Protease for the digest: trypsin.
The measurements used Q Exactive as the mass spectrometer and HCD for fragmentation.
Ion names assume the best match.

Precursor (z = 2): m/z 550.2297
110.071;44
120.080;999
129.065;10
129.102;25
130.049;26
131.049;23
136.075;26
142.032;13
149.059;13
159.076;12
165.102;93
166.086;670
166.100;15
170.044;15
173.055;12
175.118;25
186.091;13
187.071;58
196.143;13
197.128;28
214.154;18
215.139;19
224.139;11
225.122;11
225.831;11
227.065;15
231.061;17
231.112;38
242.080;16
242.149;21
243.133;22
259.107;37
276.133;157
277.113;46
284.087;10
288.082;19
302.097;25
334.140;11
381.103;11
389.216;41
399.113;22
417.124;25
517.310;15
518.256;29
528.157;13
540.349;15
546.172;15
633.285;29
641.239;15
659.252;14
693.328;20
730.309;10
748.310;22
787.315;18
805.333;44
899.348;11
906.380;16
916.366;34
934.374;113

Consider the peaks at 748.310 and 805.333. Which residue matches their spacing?
Peak-to-peak difference 57.023; matches glycine (G), residue mass 57.021.

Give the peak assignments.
{"166.086": "y1", "276.133": "b2", "389.216": "b3", "518.256": "b4", "633.285": "b5", "748.310": "b6", "805.333": "b7", "934.374": "b8", "277.113": "y2-H2O", "334.140": "y3-H2O", "259.107": "b2-NH3", "787.315": "b7-H2O", "916.366": "b8-H2O", "906.380": "a8", "159.076": "internal GE-CO", "173.055": "internal DG", "187.071": "internal GE", "214.154": "internal QL-CO", "215.139": "internal LE-CO", "225.122": "internal LE-H2O", "231.061": "internal DD", "242.149": "internal QL", "243.133": "internal LE", "284.087": "internal DGE-H2O", "288.082": "internal DDG", "302.097": "internal DGE", "417.124": "internal EDDG", "120.080": "imm(F)"}

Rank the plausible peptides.
FQLEDDGEF, confident, 99%

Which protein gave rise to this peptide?
SWI/SNF-related matrix-associated actin-dependent regulator of chromatin subfamily B member 1 (SMARCB1, Q12824), residues 17 to 25.

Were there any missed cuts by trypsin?
No missed cleavages.